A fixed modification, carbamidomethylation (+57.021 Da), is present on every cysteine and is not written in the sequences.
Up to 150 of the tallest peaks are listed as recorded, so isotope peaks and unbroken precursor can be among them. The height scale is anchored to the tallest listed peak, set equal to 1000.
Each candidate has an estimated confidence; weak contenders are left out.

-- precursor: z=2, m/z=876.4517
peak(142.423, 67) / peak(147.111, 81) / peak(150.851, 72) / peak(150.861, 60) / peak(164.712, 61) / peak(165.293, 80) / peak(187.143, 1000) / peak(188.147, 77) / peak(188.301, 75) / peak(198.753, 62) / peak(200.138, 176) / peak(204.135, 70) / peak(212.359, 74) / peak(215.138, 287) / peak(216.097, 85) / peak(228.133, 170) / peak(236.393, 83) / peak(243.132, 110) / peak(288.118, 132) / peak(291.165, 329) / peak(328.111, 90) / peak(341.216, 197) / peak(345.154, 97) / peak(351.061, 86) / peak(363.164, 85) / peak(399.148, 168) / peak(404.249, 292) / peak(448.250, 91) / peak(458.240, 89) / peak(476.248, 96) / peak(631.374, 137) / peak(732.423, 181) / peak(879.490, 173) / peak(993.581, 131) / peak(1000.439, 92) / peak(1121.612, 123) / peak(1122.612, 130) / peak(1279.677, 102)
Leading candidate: TIEESAEIFTNIISGK
Estimated probability: 0.99
Alternatives: nothing close
Calculated monoisotopic mass: 1750.8989 Da
Mass error: -5.7 ppm
Taxon: Flavobacterium johnsoniae
Precursor neutral mass: 1750.889 Da
Order taken from the database: T1-I2, S5-A6, E7-I8, N11-I12
Fragment assignments: 187.143 (a2), 291.165 (y3), 404.249 (y4), 215.138 (b2), 341.216 (int. NII), 732.423 (y7), 200.138 (int. NI-28), 879.490 (y8), 228.133 (int. NI), 631.374 (y6), 288.118 (int. ESA), 1122.612 (y10 M+1), 1121.612 (y10), 243.132 (int. IE), 1279.677 (y12), 345.154 (int. FTN-18), 476.248 (int. IFTN), 363.164 (int. FTN), 216.097 (int. TN), 147.111 (y1), 188.147 (a2 M+1), 204.135 (y2)

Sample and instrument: Sample organism: Flavobacterium johnsoniae UW101. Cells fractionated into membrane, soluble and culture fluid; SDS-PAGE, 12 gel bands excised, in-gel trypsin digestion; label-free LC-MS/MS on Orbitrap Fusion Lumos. The protease here was trypsin. Instrument of acquisition: Orbitrap Fusion Lumos.